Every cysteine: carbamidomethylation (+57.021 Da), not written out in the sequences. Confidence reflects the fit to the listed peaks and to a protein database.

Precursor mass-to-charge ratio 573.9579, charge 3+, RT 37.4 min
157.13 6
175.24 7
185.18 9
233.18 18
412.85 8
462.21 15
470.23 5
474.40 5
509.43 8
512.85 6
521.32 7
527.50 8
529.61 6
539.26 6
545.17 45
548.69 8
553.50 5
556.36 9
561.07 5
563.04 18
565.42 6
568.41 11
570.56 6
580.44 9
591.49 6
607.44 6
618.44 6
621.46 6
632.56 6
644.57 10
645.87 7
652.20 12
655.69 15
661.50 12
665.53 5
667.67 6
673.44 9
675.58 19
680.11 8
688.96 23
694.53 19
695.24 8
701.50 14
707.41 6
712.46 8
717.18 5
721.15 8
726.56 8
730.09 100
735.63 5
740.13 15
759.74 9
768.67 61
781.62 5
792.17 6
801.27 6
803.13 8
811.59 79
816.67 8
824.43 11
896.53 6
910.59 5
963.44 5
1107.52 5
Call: SPGEGSRPKPFAGGGYR
Probability: 99%
Other possibilities: none close
Theoretical neutral mass: 1718.8489 Da
Share of listed intensity explained: 26%
Organism: Pogona vitticeps
Neutral mass: 1718.852 Da
Explained peaks:
157.13 6 ?
175.24 7 y1
185.18 9 b2
233.18 18 ?
412.85 8 y8(2+)
462.21 15 ?
470.23 5 ?
474.40 5 ?
509.43 8 y5
512.85 6 ?
521.32 7 ?
527.50 8 ?
529.61 6 ?
539.26 6 ?
545.17 45 y16(3+)
548.69 8 ?
553.50 5 ?
556.36 9 ?
561.07 5 ?
563.04 18 ?
565.42 6 ?
568.41 11 precursor-H2O(3+)
570.56 6 ?
580.44 9 y6
591.49 6 ?
607.44 6 ?
618.44 6 ?
621.46 6 ?
632.56 6 ?
644.57 10 ?
645.87 7 ?
652.20 12 ?
655.69 15 ?
661.50 12 ?
665.53 5 ?
667.67 6 ?
673.44 9 ?
675.58 19 y13(2+)
680.11 8 ?
688.96 23 ?
694.53 19 ?
695.24 8 ?
701.50 14 ?
707.41 6 ?
712.46 8 ?
717.18 5 ?
721.15 8 ?
726.56 8 ?
730.09 100 ?
735.63 5 ?
740.13 15 y14(2+)
759.74 9 ?
768.67 61 y15(2+)
781.62 5 ?
792.17 6 ?
801.27 6 ?
803.13 8 ?
811.59 79 ?
816.67 8 ?
824.43 11 y8
896.53 6 b9
910.59 5 ?
963.44 5 ?
1107.52 5 ?

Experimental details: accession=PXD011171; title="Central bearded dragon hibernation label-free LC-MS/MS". The sample under study is from Pogona vitticeps. Digest: trypsin. Data were collected on Orbitrap Fusion Lumos. MS2 resolution: low (0.5 m/z tolerance).